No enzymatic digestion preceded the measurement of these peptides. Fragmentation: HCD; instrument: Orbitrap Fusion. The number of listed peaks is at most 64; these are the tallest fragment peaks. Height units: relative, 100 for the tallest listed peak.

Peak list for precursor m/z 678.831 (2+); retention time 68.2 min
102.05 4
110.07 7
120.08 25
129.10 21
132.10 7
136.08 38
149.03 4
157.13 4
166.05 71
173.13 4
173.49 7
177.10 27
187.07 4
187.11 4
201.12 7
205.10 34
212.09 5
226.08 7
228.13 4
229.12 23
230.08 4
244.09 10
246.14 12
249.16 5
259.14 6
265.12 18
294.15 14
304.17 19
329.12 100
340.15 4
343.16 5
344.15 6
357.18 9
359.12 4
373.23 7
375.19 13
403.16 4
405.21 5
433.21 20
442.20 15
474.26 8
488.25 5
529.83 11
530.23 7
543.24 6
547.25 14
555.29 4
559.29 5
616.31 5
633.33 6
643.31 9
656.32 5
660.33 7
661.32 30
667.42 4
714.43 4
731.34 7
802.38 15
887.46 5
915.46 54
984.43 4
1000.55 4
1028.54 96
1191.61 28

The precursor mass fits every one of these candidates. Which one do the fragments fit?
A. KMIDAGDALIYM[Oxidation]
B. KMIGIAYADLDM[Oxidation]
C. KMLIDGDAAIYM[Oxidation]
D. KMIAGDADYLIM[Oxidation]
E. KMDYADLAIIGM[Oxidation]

Pick A, KMIDAGDALIYM[Oxidation]. The b and y ions that match come to 14 for A, 4 for B, 8 for C, 7 for D and 2 for E.

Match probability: 0.99
Ions assigned: 102.05 -> y1-CH4SO, 136.08 -> Imm-Y, 166.05 -> y1, 187.07 -> int(DA), 201.12 -> int(ID-CO), 229.12 -> int(ID), 244.09 -> int(DAG), 265.12 -> y2-CH4SO, 329.12 -> y2, 357.18 -> int(IDAG), 359.12 -> int(DAGD), 373.23 -> b3, 442.20 -> y3, 488.25 -> b4, 555.29 -> y4, 559.29 -> b5, 616.31 -> b6, 731.34 -> b7, 802.38 -> b8, 887.46 -> a9, 915.46 -> b9, 984.43 -> y9, 1000.55 -> a10, 1028.54 -> b10, 1191.61 -> b11